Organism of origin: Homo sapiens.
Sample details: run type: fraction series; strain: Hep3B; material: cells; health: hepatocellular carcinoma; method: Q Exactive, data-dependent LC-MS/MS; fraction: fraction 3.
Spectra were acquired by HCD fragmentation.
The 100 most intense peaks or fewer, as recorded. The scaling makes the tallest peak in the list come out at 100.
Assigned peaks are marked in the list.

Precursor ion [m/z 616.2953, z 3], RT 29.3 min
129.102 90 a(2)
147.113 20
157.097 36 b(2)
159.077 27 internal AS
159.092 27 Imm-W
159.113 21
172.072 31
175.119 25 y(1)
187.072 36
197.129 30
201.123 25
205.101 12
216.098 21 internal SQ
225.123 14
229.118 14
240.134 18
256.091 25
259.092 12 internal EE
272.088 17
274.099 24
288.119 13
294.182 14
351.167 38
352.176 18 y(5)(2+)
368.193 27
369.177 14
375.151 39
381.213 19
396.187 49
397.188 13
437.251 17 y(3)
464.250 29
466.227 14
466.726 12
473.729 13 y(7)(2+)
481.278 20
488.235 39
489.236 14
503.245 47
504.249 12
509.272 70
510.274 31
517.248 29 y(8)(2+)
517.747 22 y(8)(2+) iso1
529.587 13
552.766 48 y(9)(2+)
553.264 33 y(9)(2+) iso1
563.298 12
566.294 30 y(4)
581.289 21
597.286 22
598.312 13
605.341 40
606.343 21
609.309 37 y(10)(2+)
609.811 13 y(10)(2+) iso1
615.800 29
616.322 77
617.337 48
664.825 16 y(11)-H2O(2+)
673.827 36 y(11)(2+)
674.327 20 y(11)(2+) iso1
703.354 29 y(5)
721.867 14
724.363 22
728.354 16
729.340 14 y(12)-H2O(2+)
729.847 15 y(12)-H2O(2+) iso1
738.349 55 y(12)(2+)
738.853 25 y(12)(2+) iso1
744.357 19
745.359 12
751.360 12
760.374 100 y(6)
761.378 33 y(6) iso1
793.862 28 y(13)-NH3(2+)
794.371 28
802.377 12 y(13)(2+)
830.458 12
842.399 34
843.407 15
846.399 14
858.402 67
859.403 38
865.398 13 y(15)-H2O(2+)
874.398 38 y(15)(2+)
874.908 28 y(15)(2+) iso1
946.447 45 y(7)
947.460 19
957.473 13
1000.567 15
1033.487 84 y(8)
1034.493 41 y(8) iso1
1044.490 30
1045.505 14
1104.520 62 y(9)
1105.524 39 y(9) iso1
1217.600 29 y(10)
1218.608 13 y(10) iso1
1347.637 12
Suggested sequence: VGSQEELASWGHEYVR (confident, 99%)
Formula: C81H119N23O27; Bond coverage: 14 of 15; Residues whose order the peaks leave open: Y14-V15